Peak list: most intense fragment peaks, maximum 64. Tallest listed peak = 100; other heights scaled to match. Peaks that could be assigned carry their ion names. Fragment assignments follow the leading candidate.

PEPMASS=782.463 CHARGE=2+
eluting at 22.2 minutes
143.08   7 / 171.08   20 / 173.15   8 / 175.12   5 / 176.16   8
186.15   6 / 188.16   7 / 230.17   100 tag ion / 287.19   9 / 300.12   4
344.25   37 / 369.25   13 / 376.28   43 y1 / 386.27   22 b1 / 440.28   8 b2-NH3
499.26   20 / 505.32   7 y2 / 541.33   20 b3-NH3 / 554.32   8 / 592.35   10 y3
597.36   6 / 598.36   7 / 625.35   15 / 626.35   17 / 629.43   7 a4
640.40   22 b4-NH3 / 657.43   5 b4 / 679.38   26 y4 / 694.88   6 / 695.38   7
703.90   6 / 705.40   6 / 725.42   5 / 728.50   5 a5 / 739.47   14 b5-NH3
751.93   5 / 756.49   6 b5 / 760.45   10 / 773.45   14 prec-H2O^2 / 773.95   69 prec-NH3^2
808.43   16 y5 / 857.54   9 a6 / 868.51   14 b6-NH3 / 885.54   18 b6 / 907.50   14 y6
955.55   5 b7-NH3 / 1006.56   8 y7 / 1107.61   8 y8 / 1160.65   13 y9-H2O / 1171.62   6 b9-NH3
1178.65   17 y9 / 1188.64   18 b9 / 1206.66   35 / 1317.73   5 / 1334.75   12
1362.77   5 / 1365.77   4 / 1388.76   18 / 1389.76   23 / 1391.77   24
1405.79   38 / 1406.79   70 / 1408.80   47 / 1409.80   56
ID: [+229.1629]-RATVVESSEK[+229.1629], probability 0.99
Modified residues: a TMT 6/10/11-plex tag on the N-terminus and a TMT 6/10/11-plex tag on K10
Calculated monoisotopic mass: 1562.9034 Da
Matched intensity: 48%
Backbone bonds with an ion: 9 of 9
Organism: Mus musculus
Stretches of unproven order: none

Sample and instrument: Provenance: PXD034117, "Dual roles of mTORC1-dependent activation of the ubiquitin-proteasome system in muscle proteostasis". The sample is from Mus musculus. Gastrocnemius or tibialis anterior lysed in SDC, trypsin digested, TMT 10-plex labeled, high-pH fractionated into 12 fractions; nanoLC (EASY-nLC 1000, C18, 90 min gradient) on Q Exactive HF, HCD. Conditions of this sample: material: skeletal muscle. Protease for the digest: trypsin. For these measurements the instrument was Q Exactive HF.